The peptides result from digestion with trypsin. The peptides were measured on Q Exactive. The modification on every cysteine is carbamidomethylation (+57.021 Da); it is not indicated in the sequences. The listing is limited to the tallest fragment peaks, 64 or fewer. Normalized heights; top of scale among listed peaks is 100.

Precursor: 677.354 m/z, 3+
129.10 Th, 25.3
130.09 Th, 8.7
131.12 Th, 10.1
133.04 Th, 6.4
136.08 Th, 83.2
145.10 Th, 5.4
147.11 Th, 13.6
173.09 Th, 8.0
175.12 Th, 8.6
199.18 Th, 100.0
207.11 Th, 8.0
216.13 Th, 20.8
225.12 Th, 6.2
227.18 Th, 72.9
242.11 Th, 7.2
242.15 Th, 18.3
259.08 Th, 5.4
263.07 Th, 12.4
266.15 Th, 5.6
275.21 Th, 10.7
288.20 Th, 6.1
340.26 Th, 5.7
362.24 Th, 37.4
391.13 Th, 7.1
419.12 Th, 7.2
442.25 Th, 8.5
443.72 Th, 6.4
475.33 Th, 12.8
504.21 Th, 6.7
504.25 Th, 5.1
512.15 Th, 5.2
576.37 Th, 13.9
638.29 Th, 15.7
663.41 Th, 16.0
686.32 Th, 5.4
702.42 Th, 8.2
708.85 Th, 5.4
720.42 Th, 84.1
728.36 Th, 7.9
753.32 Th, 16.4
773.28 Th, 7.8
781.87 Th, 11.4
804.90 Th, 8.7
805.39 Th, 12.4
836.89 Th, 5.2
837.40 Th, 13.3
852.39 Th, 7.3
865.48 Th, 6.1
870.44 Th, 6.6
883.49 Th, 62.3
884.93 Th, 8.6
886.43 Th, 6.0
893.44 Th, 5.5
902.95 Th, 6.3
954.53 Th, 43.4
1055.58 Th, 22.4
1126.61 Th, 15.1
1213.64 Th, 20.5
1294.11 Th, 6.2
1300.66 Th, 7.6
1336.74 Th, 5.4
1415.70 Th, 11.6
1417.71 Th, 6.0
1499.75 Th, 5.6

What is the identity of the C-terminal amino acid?
Lysine, i.e. K.

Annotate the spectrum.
{"147.11": "y1", "275.21": "y2", "362.24": "y3", "475.33": "y4", "576.37": "y5", "663.41": "y6", "720.42": "y7", "883.49": "y8", "442.25": "y8++", "954.53": "y9", "1055.58": "y10", "1126.61": "y11", "1213.64": "y12", "1300.66": "y13", "1415.70": "y14", "781.87": "y15++", "227.18": "b2", "340.26": "b3", "129.10": "y1-H2O", "130.09": "y1-NH3", "702.42": "y7-H2O", "865.48": "y8-H2O", "836.89": "y16-H2O++", "837.40": "y16-NH3++", "893.44": "y17-H2O++", "886.43": "b8-H2O", "199.18": "a2", "145.10": "int. AT-CO", "173.09": "int. AT", "216.13": "int. SK", "242.15": "int. LQ", "263.07": "int. M(+15.99)D", "391.13": "int. QM(+15.99)D", "504.21": "int. LQM(+15.99)D", "136.08": "immonium Y"}

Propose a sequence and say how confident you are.
1) LLLQM(+15.99)DSSATAYGSTISKK (confidence 0.99)